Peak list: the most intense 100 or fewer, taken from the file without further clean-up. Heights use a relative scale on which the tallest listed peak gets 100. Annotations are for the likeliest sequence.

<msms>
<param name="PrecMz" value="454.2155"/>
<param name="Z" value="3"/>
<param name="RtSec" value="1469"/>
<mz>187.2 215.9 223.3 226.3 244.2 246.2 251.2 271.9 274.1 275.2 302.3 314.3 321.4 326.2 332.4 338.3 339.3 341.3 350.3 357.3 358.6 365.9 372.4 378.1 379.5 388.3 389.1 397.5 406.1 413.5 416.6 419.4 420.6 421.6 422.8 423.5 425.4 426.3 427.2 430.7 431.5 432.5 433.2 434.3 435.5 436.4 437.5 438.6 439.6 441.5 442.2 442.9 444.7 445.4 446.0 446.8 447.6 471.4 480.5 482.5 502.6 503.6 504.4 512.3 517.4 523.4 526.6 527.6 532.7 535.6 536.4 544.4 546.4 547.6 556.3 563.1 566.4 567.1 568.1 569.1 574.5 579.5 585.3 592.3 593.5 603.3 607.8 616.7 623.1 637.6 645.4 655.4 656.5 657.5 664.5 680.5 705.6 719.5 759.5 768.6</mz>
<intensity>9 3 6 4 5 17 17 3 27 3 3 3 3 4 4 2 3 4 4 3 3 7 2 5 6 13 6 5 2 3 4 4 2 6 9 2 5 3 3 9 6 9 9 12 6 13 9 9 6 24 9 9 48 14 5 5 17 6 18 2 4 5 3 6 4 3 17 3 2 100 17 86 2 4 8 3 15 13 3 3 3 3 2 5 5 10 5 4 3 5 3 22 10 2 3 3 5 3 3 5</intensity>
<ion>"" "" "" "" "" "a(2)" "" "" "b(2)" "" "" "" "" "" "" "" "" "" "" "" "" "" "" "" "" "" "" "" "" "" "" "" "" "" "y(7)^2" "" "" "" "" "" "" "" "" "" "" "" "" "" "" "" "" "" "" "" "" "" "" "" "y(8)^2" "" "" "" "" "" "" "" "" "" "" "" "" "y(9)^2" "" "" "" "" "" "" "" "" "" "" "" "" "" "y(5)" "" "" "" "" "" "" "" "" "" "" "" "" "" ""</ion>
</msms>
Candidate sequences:
- SWQDKIGDM(ox)HK [firm, 99%]
Modified residues: oxidation on M9
Chemical formula: C58H89N17O19S
Calculated mass: 1359.6241 Da
Observed mass: 1359.625 Da
Order taken from the database: S1-W2, K5-I6, G7-K11

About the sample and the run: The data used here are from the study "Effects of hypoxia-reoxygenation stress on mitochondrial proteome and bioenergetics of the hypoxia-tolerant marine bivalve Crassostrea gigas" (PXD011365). The specimen is from Magallana gigas. Sample conditions: material: gill mitochondria. Peptides were generated by digestion with trypsin. Fragmentation method: CID. Fragment tolerance: 0.5 m/z.